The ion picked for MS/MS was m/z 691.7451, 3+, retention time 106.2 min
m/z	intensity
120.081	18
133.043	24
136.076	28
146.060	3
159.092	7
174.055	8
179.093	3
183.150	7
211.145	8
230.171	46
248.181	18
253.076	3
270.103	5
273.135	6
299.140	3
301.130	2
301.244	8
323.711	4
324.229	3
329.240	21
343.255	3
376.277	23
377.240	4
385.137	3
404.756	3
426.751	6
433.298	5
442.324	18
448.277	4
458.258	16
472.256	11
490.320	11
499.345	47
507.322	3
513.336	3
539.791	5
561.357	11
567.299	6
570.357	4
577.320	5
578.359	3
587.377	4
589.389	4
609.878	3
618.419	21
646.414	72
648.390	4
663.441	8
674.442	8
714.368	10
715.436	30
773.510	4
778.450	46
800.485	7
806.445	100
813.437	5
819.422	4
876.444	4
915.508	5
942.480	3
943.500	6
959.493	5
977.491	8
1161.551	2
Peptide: [TMT6plex]-FAENQGTPLLVIANK[TMT6plex] (0.90)
Modified residues: a TMT 6/10/11-plex tag on the N-terminus and a TMT 6/10/11-plex tag on K15 | Elemental formula: C89[13C]8H159N21[15N]2O26 | Matched intensity: 19% | Backbone bonds with an ion: 11 of 14 | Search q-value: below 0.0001 | Taxon: Mus musculus | Measured neutral mass: 2072.213 Da
Peak annotations:
  120.081 imm. F
  230.171 intact tag
  376.277 y(1)
  377.240 b(1)
  448.277 b(2)
  490.320 y(2)
  561.357 y(3)
  577.320 b(3)
  674.442 y(4)
  773.510 y(5)
  819.422 b(5)
  876.444 b(6)
  977.491 b(7)

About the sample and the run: The biological material was derived from Mus musculus. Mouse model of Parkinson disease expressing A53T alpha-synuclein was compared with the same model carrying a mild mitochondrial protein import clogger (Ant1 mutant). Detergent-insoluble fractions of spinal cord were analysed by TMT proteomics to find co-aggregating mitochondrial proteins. Triton X-100 insoluble spinal cord fraction, EasyPep trypsin/Lys-C digestion, TMT labelling, pooled, high-pH reversed-phase fractionation into 8 fractions, 135 min nanoLC gradient, Orbitrap Fusion Lumos, MS2 at 50k resolution. Sample conditions: material: spinal cord, Triton X-100 insoluble fraction; extract: 0.5% Triton X-100 insoluble fraction. Digestion: trypsin. Measurements were performed with Orbitrap Fusion Lumos as the instrument.